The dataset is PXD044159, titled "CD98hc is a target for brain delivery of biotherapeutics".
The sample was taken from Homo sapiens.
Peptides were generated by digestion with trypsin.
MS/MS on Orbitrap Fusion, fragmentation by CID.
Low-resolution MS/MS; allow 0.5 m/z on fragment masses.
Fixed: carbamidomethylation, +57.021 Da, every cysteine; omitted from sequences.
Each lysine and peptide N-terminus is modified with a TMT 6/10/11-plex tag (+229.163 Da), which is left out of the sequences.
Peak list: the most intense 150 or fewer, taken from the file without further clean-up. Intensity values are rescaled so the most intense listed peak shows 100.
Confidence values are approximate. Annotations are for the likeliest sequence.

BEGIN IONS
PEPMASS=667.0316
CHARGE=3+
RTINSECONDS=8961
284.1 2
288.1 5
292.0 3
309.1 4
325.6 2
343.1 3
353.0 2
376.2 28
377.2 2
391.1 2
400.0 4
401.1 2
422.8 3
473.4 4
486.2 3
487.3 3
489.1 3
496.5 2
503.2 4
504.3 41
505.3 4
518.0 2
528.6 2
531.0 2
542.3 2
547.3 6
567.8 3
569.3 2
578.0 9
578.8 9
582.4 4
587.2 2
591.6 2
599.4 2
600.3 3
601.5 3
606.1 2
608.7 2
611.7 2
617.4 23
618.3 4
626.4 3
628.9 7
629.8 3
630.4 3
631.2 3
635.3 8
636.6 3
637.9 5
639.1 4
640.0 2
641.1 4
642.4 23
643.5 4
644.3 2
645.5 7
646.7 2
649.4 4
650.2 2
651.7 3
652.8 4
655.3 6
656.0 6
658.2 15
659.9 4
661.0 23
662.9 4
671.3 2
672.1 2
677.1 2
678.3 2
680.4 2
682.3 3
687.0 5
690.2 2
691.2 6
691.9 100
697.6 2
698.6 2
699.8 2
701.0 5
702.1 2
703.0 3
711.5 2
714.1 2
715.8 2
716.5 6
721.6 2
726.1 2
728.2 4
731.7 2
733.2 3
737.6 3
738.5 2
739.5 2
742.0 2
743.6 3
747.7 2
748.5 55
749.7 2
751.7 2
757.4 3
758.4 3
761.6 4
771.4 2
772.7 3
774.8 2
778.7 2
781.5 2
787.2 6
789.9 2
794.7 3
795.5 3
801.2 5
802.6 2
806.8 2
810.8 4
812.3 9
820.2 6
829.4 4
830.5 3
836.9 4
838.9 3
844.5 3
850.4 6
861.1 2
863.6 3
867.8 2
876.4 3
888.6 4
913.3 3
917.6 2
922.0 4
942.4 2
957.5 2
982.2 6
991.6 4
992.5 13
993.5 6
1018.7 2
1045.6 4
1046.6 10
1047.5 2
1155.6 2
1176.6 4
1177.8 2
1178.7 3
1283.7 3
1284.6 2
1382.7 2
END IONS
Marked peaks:
376.2 → y1 +K
504.3 → y2 +Q
617.4 → y3 +L
716.5 → y4 +V
844.5 → y5 +Q
829.4 → b4
992.5 → b5 +Y
1155.6 → b6 +Y
578.8 → b6++
1283.7 → b7 +Q
642.4 → b7++
1382.7 → b8 +V
691.9 → b8++
748.5 → b9++ +L
812.3 → b10++ +Q
661.0 → prec-H2O+++
377.2 → y1 isotope
505.3 → y2 isotope
618.3 → y3 isotope
993.5 → b5 isotope
1284.6 → b7 isotope
Rank 1: LYCYYYQVLQK (very strong)
Modified residues: only the fixed ones; Molecular formula: C90[13C]8H145N17[15N]2O23S; Precursor mass error: +2.0 ppm; Matched intensity: 46%; Backbone bonds with an ion: 7 of 10; Neutral mass: 1998.073 Da; Residues whose order the peaks leave open: L1-Y4